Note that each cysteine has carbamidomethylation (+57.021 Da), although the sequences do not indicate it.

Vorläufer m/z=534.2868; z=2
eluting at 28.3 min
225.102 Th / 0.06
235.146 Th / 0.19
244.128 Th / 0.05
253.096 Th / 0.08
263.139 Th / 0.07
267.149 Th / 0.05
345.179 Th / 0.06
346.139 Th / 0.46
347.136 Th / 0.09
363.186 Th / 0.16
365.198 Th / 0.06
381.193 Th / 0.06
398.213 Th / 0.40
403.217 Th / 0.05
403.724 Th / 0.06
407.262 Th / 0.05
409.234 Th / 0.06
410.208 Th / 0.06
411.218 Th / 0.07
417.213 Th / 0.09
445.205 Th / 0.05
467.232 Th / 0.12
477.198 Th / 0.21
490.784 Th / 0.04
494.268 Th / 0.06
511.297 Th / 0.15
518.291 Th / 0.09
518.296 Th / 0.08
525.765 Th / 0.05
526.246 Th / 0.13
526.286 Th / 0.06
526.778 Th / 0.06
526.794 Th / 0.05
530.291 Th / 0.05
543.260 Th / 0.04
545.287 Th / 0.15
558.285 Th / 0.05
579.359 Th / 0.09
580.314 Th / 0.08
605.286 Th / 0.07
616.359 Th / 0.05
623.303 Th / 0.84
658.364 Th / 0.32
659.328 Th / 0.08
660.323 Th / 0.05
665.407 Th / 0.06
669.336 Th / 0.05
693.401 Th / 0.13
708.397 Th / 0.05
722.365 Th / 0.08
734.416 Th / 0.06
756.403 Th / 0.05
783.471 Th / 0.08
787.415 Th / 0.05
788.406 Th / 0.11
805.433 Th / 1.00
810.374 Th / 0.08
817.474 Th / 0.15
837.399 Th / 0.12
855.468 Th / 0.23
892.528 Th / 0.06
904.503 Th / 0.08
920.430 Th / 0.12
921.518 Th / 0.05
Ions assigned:
398.21: y3
511.30: y4
658.36: y5
805.43: y6
403.22: y6 2+
904.50: y7
263.14: b2
410.21: b3
244.13: y2-NH3
381.19: y3-NH3
494.27: y4-NH3
788.41: y6-NH3
235.15: a2
525.77: parent-NH3 2+
545.29: int. FFLH
Candidates:
1) YVFFLHNK, very high, 99%
Molecular formula: C54H74N12O11
Theoretical neutral mass: 1066.5600 Da
Mass error: -0.9 ppm
Explained intensity: 36%
Cleavages seen: 5 of 7
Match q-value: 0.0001
Measured neutral mass: 1066.559 Da

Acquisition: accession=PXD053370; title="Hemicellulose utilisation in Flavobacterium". Material from Flavobacterium sp. F52 was analysed. Experimental condition: strain: DSM2064 (UW101); material: whole cells; medium: minimal A medium with xyloglucan. The sample was digested using trypsin. Measured on Orbitrap Fusion.